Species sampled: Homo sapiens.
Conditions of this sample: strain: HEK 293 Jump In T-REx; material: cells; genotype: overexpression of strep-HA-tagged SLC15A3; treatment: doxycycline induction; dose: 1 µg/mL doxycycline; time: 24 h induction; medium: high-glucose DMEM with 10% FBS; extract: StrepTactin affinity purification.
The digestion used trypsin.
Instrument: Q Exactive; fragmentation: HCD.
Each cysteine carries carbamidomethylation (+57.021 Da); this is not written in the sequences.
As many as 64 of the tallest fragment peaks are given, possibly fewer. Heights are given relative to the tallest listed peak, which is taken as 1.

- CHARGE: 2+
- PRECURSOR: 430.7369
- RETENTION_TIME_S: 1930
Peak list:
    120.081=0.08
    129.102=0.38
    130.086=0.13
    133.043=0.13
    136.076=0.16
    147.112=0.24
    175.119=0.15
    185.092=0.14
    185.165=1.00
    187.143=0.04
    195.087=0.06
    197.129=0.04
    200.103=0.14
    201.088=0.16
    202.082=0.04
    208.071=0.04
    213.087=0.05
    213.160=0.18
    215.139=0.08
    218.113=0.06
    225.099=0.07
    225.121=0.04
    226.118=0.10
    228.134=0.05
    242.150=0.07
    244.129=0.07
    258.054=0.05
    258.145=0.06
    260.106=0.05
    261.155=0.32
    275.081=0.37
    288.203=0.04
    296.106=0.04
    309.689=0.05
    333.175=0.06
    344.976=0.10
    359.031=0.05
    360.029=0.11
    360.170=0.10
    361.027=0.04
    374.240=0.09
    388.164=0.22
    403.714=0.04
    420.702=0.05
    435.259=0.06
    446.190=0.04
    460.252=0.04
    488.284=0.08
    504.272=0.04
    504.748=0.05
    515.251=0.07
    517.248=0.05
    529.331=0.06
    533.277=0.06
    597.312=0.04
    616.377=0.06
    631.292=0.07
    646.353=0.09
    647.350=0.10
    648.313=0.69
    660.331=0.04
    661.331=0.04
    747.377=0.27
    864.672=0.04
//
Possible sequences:
1) LVCNINK | almost certain
PTMs: only the fixed ones; Elemental formula: C36H65N11O11S; Precursor mass error: +0.8 ppm; Share of listed intensity explained: 57%; Bond coverage: 6 of 6; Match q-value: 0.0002; Measured neutral mass: 859.459 Da; Residues the ladder does not order: none
Peak labels: 185.165: a2, 648.313: y5, 129.102: y1-H2O, 275.081: internal-CN, 261.155: y2, 747.377: y6, 147.112: y1, 388.164: internal-CNI, 213.160: b2, 130.086: y1-NH3, 133.043: imm. C(cam), 374.240: y3, 488.284: y4, 244.129: y2-NH3, 631.292: y5-NH3, 260.106: internal-VC, 228.134: internal-NI